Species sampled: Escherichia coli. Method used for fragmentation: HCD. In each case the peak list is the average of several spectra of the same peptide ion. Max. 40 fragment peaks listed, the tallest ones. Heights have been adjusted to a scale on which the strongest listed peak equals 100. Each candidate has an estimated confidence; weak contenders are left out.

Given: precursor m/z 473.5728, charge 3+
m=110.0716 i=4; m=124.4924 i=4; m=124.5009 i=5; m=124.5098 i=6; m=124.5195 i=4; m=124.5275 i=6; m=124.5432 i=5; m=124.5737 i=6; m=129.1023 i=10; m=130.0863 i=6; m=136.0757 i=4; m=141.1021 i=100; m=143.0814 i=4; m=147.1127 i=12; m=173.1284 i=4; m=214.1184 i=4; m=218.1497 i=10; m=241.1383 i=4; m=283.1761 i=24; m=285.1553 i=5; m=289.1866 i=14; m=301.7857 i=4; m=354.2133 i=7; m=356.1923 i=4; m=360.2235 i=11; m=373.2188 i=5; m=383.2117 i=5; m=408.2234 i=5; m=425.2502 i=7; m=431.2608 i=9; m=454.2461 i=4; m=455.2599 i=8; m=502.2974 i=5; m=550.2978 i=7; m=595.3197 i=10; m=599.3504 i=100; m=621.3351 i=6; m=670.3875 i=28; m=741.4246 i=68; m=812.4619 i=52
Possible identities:
  KEAAPT[Phospho]AAPAAAAAK 99%
PTMs: phosphorylation on T6; Formula: C58H100N17O22P; Cleavages seen: 9 of 14; Stretches of unproven order: K1-T6
Fragment matches:
129.10: y1-H2O
130.09: y1-NH3
143.08: internal AA
147.11: y1
214.12: internal AAA
218.15: y2
285.16: internal AAAA
289.19: y3
360.22: y4
431.26: y5
502.30: y6
599.35: y7
670.39: y8
741.42: y9